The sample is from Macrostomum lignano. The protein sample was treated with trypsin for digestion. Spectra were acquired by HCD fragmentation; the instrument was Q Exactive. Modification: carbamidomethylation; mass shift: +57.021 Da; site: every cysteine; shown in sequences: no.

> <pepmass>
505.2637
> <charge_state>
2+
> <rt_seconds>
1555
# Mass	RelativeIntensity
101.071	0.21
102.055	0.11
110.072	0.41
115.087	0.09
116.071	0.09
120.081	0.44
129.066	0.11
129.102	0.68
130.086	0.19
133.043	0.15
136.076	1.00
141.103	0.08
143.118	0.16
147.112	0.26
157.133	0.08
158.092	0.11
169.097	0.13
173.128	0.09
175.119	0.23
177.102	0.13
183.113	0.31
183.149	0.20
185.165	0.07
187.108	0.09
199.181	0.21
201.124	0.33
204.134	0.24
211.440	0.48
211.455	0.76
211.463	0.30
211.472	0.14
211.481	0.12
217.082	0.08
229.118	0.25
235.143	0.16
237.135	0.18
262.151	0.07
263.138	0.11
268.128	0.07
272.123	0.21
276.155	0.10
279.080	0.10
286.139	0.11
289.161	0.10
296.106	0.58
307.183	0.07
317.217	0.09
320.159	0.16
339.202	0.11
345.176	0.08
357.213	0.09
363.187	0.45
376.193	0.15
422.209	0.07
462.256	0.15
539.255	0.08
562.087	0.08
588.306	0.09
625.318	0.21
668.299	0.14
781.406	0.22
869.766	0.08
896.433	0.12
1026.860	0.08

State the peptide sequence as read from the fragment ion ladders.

Converting the precursor at m/z 505.2637 (2+) to neutral mass gives 1008.513 Da.

Take water plus a proton (19.018) as the start and read the y series from the C-terminus:
y1 147.112: +128.094 = K
y2 276.155: +129.043 = E
y3 363.187: +87.032 = S
y4 462.256: +99.069 = V
y5 625.318: +163.062 = Y
y(n) 781.406: +156.088 = a gap that could be R, or G + V
y(n) 896.433: +115.027 = D
Beyond the last y ion, up to the whole peptide (MH+): 113.09 = L/I

The b series goes from the N-terminus, and its starting value is a proton (1.007):
b2 229.118: +228.111 = a gap that could be D + L/I, or E + V, or M + P
b3 286.139: +57.021 = G

The complement of y 625.318 lies 99.07 from b 286.139: V

Matched to LDGVYVSEK, 1008.513 Da calc. The steps do not tell L from I, so the letters chosen there are not shown by the ladders.

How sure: 0.99
Fragment matches:
102.055  immonium E
129.102  y1-H2O
130.086  y1-NH3
136.076  immonium Y
147.112  y1
201.124  a2
229.118  b2
268.128  b3-H2O
272.123  internal-DGV
276.155  y2
286.139  b3
320.159  internal-GVY
345.176  y3-H2O
363.187  y3
462.256  y4
625.318  y5
781.406  y7
896.433  y8